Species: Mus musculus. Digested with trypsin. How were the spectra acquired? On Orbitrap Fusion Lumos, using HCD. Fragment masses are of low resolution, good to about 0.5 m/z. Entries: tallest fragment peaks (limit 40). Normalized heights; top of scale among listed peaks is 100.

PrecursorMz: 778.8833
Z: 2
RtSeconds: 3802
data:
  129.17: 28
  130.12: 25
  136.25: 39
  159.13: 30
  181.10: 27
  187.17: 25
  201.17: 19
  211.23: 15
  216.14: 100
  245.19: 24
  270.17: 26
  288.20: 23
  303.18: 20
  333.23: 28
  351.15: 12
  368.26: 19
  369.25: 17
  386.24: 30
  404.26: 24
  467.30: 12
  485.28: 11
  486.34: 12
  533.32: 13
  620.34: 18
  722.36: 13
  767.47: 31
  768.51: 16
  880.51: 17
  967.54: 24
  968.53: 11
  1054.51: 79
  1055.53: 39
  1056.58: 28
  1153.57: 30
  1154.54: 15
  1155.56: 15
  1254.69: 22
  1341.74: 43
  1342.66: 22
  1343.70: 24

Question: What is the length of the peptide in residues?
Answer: Length: 14 residues.

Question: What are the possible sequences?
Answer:
1. SQSTVSSIFSEAWK	99%

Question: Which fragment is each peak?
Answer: b2 at 216.14 | y9 at 1054.51 | y12 at 1341.74 | y9 iso1 at 1055.53 | y6 at 767.47 | b11 or y10 at 1153.57 | b4-H2O or y3-H2O at 386.24 | immonium W at 159.13 | y1-H2O at 129.17 | y2 at 333.23 | b4 or y3 at 404.26 | y8 at 967.54 | y12 iso1 at 1342.66 | y11 at 1254.69 | b3 at 303.18 | y5 at 620.34 | y7 at 880.51 | y6 iso1 at 768.51 | y4 at 533.32 | b5-NH3 at 486.34 | b5-H2O at 485.28 | y8 iso1 at 968.53

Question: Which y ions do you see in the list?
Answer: y2, y4, y5, y6, y7, y8, y9, y11 and y12.